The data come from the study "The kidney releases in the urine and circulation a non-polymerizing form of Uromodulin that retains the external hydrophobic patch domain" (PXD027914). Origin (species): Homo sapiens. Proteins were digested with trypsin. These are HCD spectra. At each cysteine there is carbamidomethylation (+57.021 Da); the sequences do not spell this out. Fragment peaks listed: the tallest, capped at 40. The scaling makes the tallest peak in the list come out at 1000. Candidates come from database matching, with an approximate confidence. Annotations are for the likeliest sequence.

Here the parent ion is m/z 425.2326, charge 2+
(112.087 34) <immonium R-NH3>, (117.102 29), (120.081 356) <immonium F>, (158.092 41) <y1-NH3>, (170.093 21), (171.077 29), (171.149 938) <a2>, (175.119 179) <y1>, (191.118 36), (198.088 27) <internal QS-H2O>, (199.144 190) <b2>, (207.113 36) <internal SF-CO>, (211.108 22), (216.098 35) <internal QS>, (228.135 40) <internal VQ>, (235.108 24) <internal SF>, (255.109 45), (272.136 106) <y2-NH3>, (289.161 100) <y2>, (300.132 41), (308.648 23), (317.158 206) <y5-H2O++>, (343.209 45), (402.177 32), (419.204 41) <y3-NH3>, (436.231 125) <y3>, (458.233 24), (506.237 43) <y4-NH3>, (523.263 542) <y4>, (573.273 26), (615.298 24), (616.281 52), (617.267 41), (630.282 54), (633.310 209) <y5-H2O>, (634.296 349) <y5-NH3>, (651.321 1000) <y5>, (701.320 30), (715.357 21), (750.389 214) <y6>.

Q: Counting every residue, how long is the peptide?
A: Peptide length = 7 residues.

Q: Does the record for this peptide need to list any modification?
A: Modifications to report: none.

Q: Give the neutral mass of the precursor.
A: Mass (neutral) 848.451 Da, computed as (m/z − 1.00728) × 2.

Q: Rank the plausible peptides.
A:
* VVQSFNR (high)

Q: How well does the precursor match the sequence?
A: Calculated m/z 425.2325 implies an error of +0.2 ppm.

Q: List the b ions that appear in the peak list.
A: b2.

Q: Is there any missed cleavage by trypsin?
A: Zero.

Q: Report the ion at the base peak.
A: That peak, m/z 651.321, is y5: the last 5 residues (QSFNR), charge 1+.